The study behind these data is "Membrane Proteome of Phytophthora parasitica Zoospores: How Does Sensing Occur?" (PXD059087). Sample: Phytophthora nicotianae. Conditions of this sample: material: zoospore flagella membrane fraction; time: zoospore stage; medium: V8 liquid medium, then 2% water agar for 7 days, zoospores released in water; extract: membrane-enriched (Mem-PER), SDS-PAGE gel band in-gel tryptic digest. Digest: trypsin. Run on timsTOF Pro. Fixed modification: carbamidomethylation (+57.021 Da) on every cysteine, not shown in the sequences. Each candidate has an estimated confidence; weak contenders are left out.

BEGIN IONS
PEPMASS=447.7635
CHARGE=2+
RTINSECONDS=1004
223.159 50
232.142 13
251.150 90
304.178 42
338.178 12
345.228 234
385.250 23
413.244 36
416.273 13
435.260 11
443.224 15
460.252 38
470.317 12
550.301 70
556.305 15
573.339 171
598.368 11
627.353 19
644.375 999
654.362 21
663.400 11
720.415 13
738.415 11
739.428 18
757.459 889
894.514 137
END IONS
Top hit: HLALDLGR
Confidence in the match: 99%
Calculated monoisotopic mass: 893.5083 Da
Precursor error: +4.6 ppm
Bonds covered: 7 of 7
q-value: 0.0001
Order not fixed by the main ion series: none
Annotation: 223.159 a2, 232.142 y2, 251.150 b2, 304.178 b3-H2O, 345.228 y3, 413.244 int LALD, 443.224 y4-NH3, 460.252 y4, 550.301 b5, 556.305 y5-NH3, 573.339 y5, 627.353 y6-NH3, 644.375 y6, 720.415 b7, 757.459 y7, 894.514 p